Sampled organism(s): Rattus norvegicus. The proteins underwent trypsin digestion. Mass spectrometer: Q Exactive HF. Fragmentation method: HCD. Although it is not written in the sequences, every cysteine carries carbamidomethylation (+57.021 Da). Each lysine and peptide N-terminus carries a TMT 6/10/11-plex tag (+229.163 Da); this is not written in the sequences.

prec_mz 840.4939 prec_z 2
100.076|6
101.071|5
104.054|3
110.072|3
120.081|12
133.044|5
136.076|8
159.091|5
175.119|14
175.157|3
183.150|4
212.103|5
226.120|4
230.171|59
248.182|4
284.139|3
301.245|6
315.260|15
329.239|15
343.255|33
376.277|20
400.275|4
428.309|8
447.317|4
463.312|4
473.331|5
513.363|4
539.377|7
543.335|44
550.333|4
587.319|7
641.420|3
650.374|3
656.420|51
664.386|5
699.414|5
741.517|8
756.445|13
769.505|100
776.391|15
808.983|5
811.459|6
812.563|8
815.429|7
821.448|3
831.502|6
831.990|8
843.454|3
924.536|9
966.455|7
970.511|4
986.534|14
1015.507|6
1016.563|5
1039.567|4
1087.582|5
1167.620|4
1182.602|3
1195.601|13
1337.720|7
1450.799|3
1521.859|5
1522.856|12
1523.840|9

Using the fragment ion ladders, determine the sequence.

At charge 2+, a precursor m/z of 840.4939 gives a neutral mass of 1678.973 Da.

For the y series, read from the C-terminus and start from water plus a proton (19.018):
y1 376.277: +357.259 = K(+229.16)
y2 463.312: +87.035 = S
y3 550.333: +87.021 = S
y4 664.386: +114.053 = N
y5 811.459: +147.073 = F
y6 924.536: +113.077 = L/I
y7 1039.567: +115.031 = D
y8 1167.620: +128.053 = Q
y10 1337.720: +170.100 = a mass that would fit A + V, or G + L/I
Mass difference, last y ion to MH+: 342.26 = L/I with the terminal +229.16

Here is the b series, read from the N-terminus and starting from a proton (1.007):
b1 343.255: +342.248 = L/I with the terminal +229.16
b2 400.275: +57.020 = G
b3 513.363: +113.088 = L/I
b4 641.420: +128.057 = Q
b5 756.445: +115.025 = D

The peptide in the match is LGLQDLFNSSK, at 1678.966 Da by calculation. The mass differences alone cannot distinguish L from I.

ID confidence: high
Peak identities: 101.07 Imm-Q | 120.08 Imm-F | 230.17 whole tag | 315.26 a1 | 343.26 b1 | 376.28 y1 | 400.28 b2 | 463.31 y2 | 513.36 b3 | 550.33 y3 | 641.42 b4 | 664.39 y4 | 756.45 b5 | 811.46 y5 | 831.99 p-NH3++ | 924.54 y6 | 1039.57 y7 | 1167.62 y8 | 1337.72 y10